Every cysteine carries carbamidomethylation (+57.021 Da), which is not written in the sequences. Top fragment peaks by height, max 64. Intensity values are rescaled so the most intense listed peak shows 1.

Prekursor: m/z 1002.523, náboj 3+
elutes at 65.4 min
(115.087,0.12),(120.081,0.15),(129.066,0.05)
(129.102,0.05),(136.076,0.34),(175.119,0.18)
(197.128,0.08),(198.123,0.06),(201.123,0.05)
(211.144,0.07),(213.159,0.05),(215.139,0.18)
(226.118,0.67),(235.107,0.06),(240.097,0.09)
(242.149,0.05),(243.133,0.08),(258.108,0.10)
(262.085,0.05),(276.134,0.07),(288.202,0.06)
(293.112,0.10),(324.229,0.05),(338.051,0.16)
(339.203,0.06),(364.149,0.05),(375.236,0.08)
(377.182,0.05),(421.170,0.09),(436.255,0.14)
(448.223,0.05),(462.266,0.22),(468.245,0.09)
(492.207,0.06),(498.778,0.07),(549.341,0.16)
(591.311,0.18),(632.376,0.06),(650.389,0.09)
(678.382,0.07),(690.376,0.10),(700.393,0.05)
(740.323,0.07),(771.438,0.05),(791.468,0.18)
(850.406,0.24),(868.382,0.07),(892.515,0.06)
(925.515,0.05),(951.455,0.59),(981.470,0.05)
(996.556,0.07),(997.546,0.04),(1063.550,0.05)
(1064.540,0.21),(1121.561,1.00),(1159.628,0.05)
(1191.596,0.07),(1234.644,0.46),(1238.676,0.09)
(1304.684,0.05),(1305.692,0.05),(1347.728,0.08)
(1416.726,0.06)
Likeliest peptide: ELPQPLLTFQAYEQILGITCVESSLR (prob. 99%)
Mods: only the fixed ones | Calculated monoisotopic mass: 3004.5580 Da | Explained intensity: 82% | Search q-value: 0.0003 | Protein: Rho GTPase-activating protein 8 (ARHGAP8, P85298) | Observed mass: 3004.547 Da | Order taken from the database: E1-L2, P3-Q4, P5-L6, F9-A11, Y12-Q14
Explained peaks: 1121.561 y10; 226.118 internal-PQ; 951.455 y8; 1234.644 y11; 136.076 imm Y; 850.406 y7; 462.266 y4; 1064.540 y9; 791.468 b7; 175.119 y1; 591.311 y5; 215.139 a2; 549.341 internal-PQPLL; 120.081 imm F; 436.255 internal-LPQP; 293.112 internal-YE; 258.108 internal-EQ; 690.376 y6; 468.245 b4; 1238.676 b11; 421.170 internal-YEQ; 240.097 internal-EQ-H2O; 650.389 a6; 375.236 y3; 243.133 b2; 1347.728 y12; 211.144 internal-LP; 276.134 internal-FQ; 678.382 b6; 235.107 internal-AY; 198.123 internal-PQ-CO; 288.202 y2; 492.207 internal-QAYE; 892.515 b8; 339.203 internal-LPQ; 324.229 internal-PLL; 364.149 internal-AYE; 201.123 internal-SL; 377.182 internal-TFQ; 242.149 internal-QI; 262.085 internal-TC

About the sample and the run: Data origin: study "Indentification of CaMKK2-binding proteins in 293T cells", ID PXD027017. Taxon: Homo sapiens. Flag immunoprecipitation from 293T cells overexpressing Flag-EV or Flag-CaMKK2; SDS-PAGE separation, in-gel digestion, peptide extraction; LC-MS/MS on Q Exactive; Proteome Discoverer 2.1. Sample conditions: strain: HEK293T; material: cells; genotype: overexpression of Flag-CaMKK2; treatment: pull-down with bait Flag-CaMKK2; extract: anti-Flag immunoprecipitate. Proteins were proteolysed with trypsin. Tandem mass spectra were obtained on Q Exactive by means of HCD fragmentation.